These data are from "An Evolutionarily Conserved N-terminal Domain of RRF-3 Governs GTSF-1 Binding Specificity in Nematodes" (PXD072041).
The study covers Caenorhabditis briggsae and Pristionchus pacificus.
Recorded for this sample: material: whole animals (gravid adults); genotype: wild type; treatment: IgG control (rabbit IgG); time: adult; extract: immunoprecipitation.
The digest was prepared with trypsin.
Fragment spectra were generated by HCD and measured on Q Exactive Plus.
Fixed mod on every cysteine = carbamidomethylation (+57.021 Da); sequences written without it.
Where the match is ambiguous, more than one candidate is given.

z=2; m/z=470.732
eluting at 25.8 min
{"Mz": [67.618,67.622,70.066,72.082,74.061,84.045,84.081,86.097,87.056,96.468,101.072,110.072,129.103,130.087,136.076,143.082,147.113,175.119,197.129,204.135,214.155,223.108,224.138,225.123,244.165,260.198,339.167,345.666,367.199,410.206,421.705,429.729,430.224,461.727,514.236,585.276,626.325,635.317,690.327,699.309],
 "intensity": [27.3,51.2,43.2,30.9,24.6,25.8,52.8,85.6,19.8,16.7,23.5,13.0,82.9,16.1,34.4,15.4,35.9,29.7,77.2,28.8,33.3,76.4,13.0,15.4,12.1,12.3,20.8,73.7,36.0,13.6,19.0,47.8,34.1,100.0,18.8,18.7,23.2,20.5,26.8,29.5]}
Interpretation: QLNAM[Oxidation]YGK
Match confidence: 0.99
PTMs: oxidation on M5
Calculated mass: 939.4484 Da
Share of listed intensity explained: 53%
Backbone bonds with an ion: 6 of 7
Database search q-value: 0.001
From protein: long-chain-fatty-acid--CoA ligase (WBGene00110235, A0A2A6D3E8)
Position in protein: 716-723
Species: Pristionchus pacificus
Observed mass: 939.449 Da
Residues the ladder does not order: Q1-L2
Assigned peaks:
y1 147.11
y2 204.14
y3 367.20
y4 514.24
y5 585.28
y6 699.31
y1-H2O 129.10
y1-NH3 130.09
y6-CH4SO 635.32
b2-H2O 224.14
b2-NH3 225.12
b3-NH3 339.17
b4-NH3 410.21
a1 101.07
a2 214.16
parent-H2O^2 461.73
imm Q-NH3 84.05
imm K-NH3 84.08
imm L/I 86.10
imm N 87.06
imm Y 136.08